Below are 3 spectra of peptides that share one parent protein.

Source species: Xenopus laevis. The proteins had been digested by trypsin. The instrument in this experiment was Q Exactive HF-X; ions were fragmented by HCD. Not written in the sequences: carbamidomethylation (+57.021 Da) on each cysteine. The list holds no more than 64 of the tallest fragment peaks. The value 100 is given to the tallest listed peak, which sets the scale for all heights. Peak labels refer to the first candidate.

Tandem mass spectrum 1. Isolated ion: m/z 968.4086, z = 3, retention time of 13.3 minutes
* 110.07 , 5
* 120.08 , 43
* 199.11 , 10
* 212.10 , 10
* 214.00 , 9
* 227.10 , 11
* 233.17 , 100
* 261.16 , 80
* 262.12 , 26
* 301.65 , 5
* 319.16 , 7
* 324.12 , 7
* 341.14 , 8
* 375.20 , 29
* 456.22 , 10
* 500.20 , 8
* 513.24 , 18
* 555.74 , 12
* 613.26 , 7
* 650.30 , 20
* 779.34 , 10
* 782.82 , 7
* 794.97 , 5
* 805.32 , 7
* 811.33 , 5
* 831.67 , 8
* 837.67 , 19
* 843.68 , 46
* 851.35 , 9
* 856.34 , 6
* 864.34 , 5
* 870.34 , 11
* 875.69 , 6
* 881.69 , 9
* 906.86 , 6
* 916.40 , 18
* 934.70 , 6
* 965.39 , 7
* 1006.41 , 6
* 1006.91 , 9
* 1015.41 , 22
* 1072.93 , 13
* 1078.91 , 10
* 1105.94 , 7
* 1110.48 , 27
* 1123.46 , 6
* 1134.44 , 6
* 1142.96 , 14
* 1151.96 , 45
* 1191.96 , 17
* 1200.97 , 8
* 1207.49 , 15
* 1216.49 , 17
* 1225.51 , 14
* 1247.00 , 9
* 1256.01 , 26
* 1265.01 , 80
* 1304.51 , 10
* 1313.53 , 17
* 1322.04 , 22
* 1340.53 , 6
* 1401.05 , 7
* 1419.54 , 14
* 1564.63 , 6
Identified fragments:
319.16,y3 +GDK
456.22,y4 +H
513.24,y5 +G
650.30,y6 +H
779.34,y7 +E
916.40,y8 +H
1110.48,y10 +GH
555.74,y10++
1225.51,y11 +D
613.26,y11++
1340.53,y12 +D
1564.63,y14 +SH
782.82,y14++
851.35,y15++ +H
1015.41,y18++ +AEQ
1072.93,y19++ +D
1123.46,y20++ +T
1151.96,y21++ +G
1216.49,y22++ +E
1265.01,y23++ +P
843.68,y23+++
1322.04,y24++ +N
881.69,y24+++
261.16,b2 +IF
375.20,b3 +N
906.86,y16-NH3++
1006.41,y18-H2O++
1142.96,y21-H2O++
1256.01,y23-H2O++
1313.53,y24-NH3++
233.17,a2
199.11,int(PE-CO)
212.10,int(NP)
227.10,int(PE)
262.12,int(FN)
341.14,int(NPE)
500.20,int(PEGTD)
110.07,immonium H
120.08,immonium F
1006.91,y18-H2O++ 13C
Peptide call: IFNPEGTDAEQHSHDDGHHEHGHGDK, probability 99%

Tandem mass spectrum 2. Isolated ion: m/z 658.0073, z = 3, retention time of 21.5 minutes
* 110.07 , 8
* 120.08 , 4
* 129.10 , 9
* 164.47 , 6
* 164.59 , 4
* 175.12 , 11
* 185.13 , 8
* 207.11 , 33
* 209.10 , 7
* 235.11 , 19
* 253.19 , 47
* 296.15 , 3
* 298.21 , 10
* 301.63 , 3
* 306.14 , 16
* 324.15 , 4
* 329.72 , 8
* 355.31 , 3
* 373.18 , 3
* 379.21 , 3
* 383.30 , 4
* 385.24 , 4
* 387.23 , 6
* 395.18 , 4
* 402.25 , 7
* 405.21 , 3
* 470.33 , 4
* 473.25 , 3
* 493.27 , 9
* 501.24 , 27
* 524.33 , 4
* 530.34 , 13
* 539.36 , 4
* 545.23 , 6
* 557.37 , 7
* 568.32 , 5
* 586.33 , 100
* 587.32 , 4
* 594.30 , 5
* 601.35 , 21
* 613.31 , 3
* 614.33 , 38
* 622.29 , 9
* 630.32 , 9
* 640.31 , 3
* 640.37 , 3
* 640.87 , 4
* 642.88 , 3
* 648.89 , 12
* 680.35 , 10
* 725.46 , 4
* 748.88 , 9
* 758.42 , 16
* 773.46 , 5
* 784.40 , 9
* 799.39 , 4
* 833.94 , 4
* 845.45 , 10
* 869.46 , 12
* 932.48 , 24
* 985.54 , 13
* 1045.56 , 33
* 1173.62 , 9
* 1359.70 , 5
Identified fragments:
175.12,y1 +R
402.25,y3 +VQ
530.34,y4 +K
329.72,y5++ +K
773.46,y6 +D
387.23,y6++
985.54,y8 +PD
493.27,y8++
1173.62,y10 +ST
587.32,y10++
1359.70,y11 +W
680.35,y11++
748.88,y12++ +H
784.40,y13++ +A
833.94,y14++ +V
869.46,y15++ +A
235.11,b2 +SF
306.14,b3 +A
405.21,b4 +V
613.31,b6 +AH
799.39,b7 +W
207.11,a2
379.21,int(AVAH)
395.18,int(AHW)
110.07,immonium H
120.08,immonium F
Peptide call: SFAVAHWSTPDDKKVQR, probability 99%

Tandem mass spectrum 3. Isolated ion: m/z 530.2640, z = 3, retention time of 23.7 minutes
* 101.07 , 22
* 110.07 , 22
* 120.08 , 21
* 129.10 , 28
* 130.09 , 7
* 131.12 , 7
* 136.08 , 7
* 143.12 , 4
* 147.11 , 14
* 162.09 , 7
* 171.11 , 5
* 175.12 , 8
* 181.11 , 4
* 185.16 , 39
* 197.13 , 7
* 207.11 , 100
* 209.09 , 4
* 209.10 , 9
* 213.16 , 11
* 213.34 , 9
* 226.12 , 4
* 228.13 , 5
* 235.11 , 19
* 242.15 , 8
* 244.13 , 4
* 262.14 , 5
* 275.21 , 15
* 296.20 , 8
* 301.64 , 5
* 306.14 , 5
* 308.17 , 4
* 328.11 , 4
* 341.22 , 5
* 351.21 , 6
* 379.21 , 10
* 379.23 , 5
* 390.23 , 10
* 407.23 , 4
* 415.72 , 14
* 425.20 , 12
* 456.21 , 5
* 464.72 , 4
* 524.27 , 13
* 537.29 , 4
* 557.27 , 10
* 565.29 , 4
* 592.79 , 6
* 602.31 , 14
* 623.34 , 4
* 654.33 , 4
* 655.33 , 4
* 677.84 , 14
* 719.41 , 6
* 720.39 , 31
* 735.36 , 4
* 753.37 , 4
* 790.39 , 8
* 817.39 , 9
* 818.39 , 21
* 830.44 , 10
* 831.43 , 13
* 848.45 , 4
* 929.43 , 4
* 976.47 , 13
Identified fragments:
147.11,y1 +K
275.21,y2 +K
390.23,y3 +D
602.31,y5 +PD
790.39,y7 +ST
976.47,y8 +W
557.27,y9++ +H
592.79,y10++ +A
677.84,y12++ +AV
235.11,b2 +SF
306.14,b3 +A
129.10,y1-H2O
130.09,y1-NH3
244.13,y4-H2O++
207.11,a2
143.12,int(AV-CO)
171.11,int(AV)
181.11,int(AH-CO)
209.10,int(AH)
242.15,int(AVA)
308.17,int(VAH)
328.11,int(PDD)
379.21,int(AVAH)
456.21,int(PDDK)
110.07,immonium H
120.08,immonium F
Peptide call: SFAVAHWSTPDDKK, probability 99%

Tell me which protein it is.
Fetuin-B (fetub.L, A0A1L8GA27).

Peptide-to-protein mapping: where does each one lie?
SFAVAHWSTPDDKK (239-252), SFAVAHWSTPDDKKVQR (239-255), IFNPEGTDAEQHSHDDGHHEHGHGDK (260-285).

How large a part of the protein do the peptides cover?
That is 43 of 429 residues, so 10%.